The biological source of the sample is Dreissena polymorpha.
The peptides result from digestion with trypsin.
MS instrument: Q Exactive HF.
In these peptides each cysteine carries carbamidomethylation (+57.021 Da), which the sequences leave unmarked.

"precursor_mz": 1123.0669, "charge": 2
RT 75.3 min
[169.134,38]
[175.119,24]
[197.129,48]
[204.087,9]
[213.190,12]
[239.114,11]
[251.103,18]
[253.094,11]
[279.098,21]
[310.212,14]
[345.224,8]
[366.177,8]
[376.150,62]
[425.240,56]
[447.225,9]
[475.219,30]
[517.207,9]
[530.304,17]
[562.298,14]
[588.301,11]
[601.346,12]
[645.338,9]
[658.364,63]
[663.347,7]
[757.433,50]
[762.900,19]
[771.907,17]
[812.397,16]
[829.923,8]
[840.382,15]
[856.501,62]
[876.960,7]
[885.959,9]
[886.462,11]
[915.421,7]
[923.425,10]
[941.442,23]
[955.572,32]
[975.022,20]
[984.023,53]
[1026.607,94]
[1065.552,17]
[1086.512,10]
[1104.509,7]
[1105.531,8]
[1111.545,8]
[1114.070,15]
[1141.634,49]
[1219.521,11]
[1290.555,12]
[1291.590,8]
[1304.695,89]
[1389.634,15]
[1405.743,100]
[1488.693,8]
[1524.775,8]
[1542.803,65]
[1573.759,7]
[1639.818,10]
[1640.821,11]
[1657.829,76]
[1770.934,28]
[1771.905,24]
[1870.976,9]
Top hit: DYPVIDHTYDAVVVGAGGAGLR - confident
Theoretical neutral mass: 2244.1175 Da
Precursor mass error: +0.8 ppm
Share of listed intensity explained: 90%
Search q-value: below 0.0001
Protein: FAD-dependent oxidoreductase 2 FAD-binding domain-containing protein (DPMN_021443, A0A9D4S9Y9)
Species: Dreissena polymorpha
Observed mass: 2244.119 Da
Stretches of unproven order: G17-A19, G20-L21
What each peak is: y15+ 1405.743, y12+ 1026.607, y14+ 1304.695, y17+ 1657.829, y16+ 1542.803, y8+ 658.364, y10+ 856.501, b3+ 376.150, internal PVID 425.240, y20++ 984.023, y9+ 757.433, y13+ 1141.634, internal PV 197.129, internal PV-CO 169.134, y11+ 955.572, b4+ 475.219, y1+ 175.119, b8+ 941.442, b2+ 279.098, y20-H2O++ 975.022, y16-H2O++ 762.900, a2+ 251.103, y21++ 1065.552, y6+ 530.304, y16++ 771.907, a7+ 812.397, b12+ 1389.634, precursor-H2O++ 1114.070, b7+ 840.382, internal PVIDH 562.298, internal PVI 310.212, y7+ 601.346, b11+ 1290.555, internal DH 253.094, y18++ 13C 886.462, b10+ 1219.521, y17-H2O+ 13C 1640.821, internal HT 239.114, b5+ 588.301, b8-H2O+ 923.425, y17-H2O+ 1639.818, internal DHTY 517.207, y18++ 885.959, a4+ 447.225, b13+ 1488.693, internal IDH 366.177, y3+ 345.224, internal PVIDHT 663.347, y18-H2O++ 876.960, b9+ 1104.509